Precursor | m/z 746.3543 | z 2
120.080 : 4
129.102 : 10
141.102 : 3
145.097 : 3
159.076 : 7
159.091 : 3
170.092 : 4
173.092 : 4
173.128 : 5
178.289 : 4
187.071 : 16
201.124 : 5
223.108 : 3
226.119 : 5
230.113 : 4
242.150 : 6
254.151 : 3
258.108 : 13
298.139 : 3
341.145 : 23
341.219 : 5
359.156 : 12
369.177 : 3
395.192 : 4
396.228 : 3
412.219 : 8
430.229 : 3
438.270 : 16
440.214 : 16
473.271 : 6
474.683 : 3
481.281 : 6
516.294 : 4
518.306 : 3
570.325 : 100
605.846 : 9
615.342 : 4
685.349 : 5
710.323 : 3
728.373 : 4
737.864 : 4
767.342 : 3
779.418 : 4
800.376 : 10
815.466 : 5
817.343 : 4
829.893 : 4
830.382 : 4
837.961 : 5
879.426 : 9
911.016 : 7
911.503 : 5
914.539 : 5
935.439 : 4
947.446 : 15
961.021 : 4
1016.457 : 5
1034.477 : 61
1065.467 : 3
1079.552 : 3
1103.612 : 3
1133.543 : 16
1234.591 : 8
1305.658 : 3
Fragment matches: y(5) at 473.271; y(6) +P at 570.325; y(7) +D at 685.349; y(8) +D at 800.376; y(9) +F at 947.446; y(10) +S at 1034.477; y(11) +V at 1133.543; y(12) +T at 1234.591; b(2) +GE at 187.071; b(3) +A at 258.108; b(4) +T at 359.156; y(2)-NH3 at 201.124; y(10)-H2O at 1016.457; b(4)-H2O at 341.145; b(5)-H2O at 440.214; a(2) at 159.076; a(3) at 230.113; internal AT-CO at 145.097; internal AT at 173.092; Imm-F at 120.080
Peptide: GEATVSFDDPPSAKA (almost certain)
PTMs: none | Theoretical neutral mass: 1490.6889 Da | Precursor error: +3.4 ppm | Share of listed intensity explained: 62% | Bonds covered: 9 of 14 | Neutral mass: 1490.694 Da | Specificity: one end was not made by the enzyme | Stretches of unproven order: G1-E2, P11-A15

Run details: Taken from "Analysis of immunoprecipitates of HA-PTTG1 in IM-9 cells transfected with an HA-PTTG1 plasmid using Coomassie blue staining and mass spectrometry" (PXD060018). Organism: Homo sapiens. The sample: strain: IM-9; material: cells; genotype: overexpression of HA-PTTG1; treatment: anti-HA immunoprecipitation (bait HA-PTTG1); extract: anti-HA agarose immunoprecipitate, SDS-PAGE gel bands. enzyme=trypsin. Spectra were recorded on LTQ Orbitrap using HCD fragmentation.